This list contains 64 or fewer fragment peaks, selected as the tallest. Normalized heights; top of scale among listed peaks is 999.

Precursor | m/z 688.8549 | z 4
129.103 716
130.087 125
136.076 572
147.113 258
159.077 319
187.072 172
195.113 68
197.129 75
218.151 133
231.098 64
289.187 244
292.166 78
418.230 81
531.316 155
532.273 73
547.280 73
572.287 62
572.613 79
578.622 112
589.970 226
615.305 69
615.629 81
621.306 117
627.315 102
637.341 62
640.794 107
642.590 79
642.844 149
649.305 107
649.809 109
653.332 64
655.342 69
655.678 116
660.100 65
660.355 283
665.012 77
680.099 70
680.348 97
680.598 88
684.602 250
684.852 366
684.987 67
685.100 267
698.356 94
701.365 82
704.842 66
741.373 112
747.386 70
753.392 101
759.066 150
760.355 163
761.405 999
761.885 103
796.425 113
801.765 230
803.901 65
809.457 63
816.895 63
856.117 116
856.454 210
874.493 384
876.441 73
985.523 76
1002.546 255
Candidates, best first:
* DAYKETSERAEKLTQQITELEAAK	near certain, 99%
Calculated mass: 2751.3927 Da
Precursor error: -0.8 ppm
Species: Trichoplusia ni
Observed mass: 2751.390 Da
Fragment assignments:
129.103 716 y(1)-H2O
130.087 125 y(1)-NH3
136.076 572 imm Y
147.113 258 y(1)
159.077 319 a(2)
187.072 172 b(2)
195.113 68 n/a
197.129 75 n/a
218.151 133 y(2)
231.098 64 internal-ET
289.187 244 y(3)
292.166 78 internal-YK
418.230 81 y(4)
531.316 155 y(5)
532.273 73 n/a
547.280 73 n/a
572.287 62 n/a
572.613 79 n/a
578.622 112 n/a
589.970 226 n/a
615.305 69 n/a
615.629 81 n/a
621.306 117 n/a
627.315 102 n/a
637.341 62 n/a
640.794 107 b(11) 2+
642.590 79 n/a
642.844 149 n/a
649.305 107 n/a
649.809 109 n/a
653.332 64 n/a
655.342 69 n/a
655.678 116 n/a
660.100 65 y(23) 4+
660.355 283 y(6)
665.012 77 n/a
680.099 70 n/a
680.348 97 n/a
680.598 88 n/a
684.602 250 p-NH3 4+
684.852 366 p-NH3 4+ iso1
684.987 67 n/a
685.100 267 p-NH3 4+ iso2
698.356 94 b(18) 3+
701.365 82 n/a
704.842 66 b(12) 2+
741.373 112 b(19) 3+
747.386 70 n/a
753.392 101 n/a
759.066 150 y(20) 3+
760.355 163 n/a
761.405 999 y(7)
761.885 103 n/a
796.425 113 n/a
801.765 230 y(21) 3+
803.901 65 n/a
809.457 63 n/a
816.895 63 n/a
856.117 116 y(22) 3+
856.454 210 y(22) 3+ iso1
874.493 384 y(8)
876.441 73 n/a
985.523 76 y(9)-NH3
1002.546 255 y(9)

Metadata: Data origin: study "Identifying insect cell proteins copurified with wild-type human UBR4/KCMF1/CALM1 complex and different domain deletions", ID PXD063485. Derived from Trichoplusia ni. The peptides come from proteins digested with Asp-N. Spectra were recorded on Orbitrap Exploris 480 using HCD fragmentation.